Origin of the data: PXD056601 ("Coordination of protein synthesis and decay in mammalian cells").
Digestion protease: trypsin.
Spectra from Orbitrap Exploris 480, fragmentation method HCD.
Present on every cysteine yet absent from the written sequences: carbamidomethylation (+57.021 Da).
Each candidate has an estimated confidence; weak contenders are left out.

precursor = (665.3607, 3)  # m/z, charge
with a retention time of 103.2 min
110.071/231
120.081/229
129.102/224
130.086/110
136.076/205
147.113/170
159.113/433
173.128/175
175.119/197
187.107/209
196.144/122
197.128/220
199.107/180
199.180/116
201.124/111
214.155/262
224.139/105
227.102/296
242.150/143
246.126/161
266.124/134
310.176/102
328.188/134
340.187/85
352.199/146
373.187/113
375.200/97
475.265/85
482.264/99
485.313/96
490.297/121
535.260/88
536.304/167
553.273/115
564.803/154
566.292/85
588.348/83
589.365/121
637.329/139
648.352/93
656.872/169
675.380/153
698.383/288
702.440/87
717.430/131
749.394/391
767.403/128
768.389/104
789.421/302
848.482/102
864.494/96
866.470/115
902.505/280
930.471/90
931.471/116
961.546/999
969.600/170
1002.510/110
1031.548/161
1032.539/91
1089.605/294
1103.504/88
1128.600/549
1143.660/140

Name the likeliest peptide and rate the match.
HQLSSLTVPELNSLNVSR (prob. 0.99)

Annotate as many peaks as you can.
110.071 imm(H) | 175.119 y_1 | 266.124 b_2 | 340.187 internal PEL | 375.200 b_7-18^2+ | 475.265 y_4 | 482.264 b_9^2+ | 535.260 b_5-18 | 553.273 b_5 | 564.803 y_10^2+ | 588.348 y_5 | 648.352 b_6-18 | 675.380 y_6 | 749.394 b_7-18 | 767.403 b_7 | 789.421 y_7 | 866.470 b_8 | 902.505 y_8 | 1031.548 y_9 | 1128.600 y_10

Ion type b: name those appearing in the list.
b2, b5, b7, b8 and b9.

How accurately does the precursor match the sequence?
The theoretical m/z is 665.3604, which gives an error of +0.5 ppm.

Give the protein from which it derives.
Ran-binding protein 9 (Ranbp9, P69566), residues 456 to 473.